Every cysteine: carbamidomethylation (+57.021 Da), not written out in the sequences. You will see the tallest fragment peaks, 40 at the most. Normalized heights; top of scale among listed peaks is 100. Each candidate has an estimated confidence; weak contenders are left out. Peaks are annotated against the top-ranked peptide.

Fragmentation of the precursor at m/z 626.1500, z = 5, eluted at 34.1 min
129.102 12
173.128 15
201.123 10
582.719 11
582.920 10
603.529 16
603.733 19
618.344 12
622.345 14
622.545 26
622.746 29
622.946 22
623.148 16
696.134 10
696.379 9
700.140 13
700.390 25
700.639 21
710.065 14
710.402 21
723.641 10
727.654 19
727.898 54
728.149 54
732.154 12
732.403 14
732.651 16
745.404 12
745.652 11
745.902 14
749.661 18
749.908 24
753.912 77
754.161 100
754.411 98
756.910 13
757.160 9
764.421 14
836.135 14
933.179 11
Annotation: 710.065 [y17^3]; 764.421 [y18^3]; 836.135 [y20^3]; 933.179 [y22^3]; 201.123 [b2]; 129.102 [y1-H2O]; 173.128 [a2]; 622.345 [precursor-H2O^5]; 622.545 [precursor-NH3^5]; 622.746 [precursor-NH3^5 iso1]; 622.946 [precursor-NH3^5 iso2]; 623.148 [precursor-NH3^5 iso3]; 710.402 [y17^3 iso1]
Likeliest peptide: LSQYKSKYSSLEQSERRRRLLELQK picked at isotope +1 - 60%
Precursor neutral mass: 3125.714 Da (M+1 peak)

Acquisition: Source species: Homo sapiens. Digested with trypsin. MS2 fragmentation method: HCD.